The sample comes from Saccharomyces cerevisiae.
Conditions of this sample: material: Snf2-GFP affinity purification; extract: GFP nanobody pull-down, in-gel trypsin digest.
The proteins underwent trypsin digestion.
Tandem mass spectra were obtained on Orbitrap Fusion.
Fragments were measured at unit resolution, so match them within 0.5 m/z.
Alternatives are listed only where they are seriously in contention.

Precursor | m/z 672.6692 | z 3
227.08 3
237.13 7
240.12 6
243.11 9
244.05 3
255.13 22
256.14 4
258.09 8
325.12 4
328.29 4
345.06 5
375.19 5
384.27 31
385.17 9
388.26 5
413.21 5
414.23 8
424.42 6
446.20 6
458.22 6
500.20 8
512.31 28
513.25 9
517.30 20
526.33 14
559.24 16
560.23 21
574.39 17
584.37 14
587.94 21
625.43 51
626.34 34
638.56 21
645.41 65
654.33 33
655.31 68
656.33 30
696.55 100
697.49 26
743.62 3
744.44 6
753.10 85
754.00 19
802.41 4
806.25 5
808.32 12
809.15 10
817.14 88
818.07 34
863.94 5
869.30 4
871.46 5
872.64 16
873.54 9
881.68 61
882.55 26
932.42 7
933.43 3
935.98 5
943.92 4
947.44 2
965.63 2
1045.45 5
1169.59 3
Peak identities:
y3	388.26
y7(2+)	424.42
y8(2+)	517.30
y9(2+)	574.39
y11(2+)	696.55
y12(2+)	753.10
y13(2+)	817.14
y14(2+)	881.68
b2	255.13
b3	384.27
b4	512.31
b5	625.43
b7	869.30
b9	1169.59
b14(2+)	871.46
y2-17	258.09
y14-18(2+)	872.64
b2-18	237.13
b3+i	385.17
b4+i	513.25
Sequence: (fo)-ILEQIDENWSKEDLQK (confidence 0.90)
Modified residues: formylation on the N-terminus; Molecular formula: C88H138N22O32; Precursor mass error: +0.5 ppm; Source protein: SWI/SNF complex subunit SWI3 (SWI3, P32591); Residues: 519-534; Species: Saccharomyces cerevisiae